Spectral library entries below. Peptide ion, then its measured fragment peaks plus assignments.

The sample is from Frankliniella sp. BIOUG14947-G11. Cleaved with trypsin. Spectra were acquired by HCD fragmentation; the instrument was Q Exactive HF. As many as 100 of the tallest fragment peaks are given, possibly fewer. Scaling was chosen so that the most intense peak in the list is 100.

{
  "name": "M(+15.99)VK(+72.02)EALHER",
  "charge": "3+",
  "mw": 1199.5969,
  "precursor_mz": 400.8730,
  "mz": [110.071,112.173,114.959,118.853,120.081,127.087,129.102,130.086,136.076,140.143,147.113,155.118,156.102,159.092,165.637,172.096,173.128,175.119,183.113,187.144,197.128,199.180,200.140,212.686,213.087,215.140,218.150,219.116,221.114,244.166,246.156,251.150,277.657,301.007,304.161,313.174,330.166,345.858,355.189,368.691,373.193,373.536,373.865,377.695,378.205,379.540,395.197,418.993,441.220,447.226,459.743,462.266,473.741,477.753,482.746,484.759,486.252,521.324,527.288,532.279,554.304,573.299,574.321,592.311,602.294,625.340,654.483,687.402,754.382,764.367,769.373,777.408,834.434,910.652,964.477],
  "abundance": [32,5,7,5,8,8,25,8,8,43,15,22,100,6,6,28,11,39,6,9,8,10,6,11,6,6,8,29,36,14,21,10,6,20,18,11,7,12,17,21,18,7,9,19,6,88,8,29,54,6,10,15,8,50,26,8,7,12,9,21,11,9,27,7,11,21,6,13,18,13,6,6,11,6,8],
  "label": ["imm H","","","","","","","","","","","","","","","","","y1","b2-CH4SO","","","","","","","","","a2","y3²⁺","","","","y4²⁺","","y2","y5²⁺","","","","y6-H2O²⁺","","","","y6²⁺","","p-CH4SO³⁺","p-NH3³⁺","","y3","b3","","","","y7²⁺","","","","","y8²⁺","","y4","","","","","y5","","","y6","","","","","",""]
}
Match confidence: very likely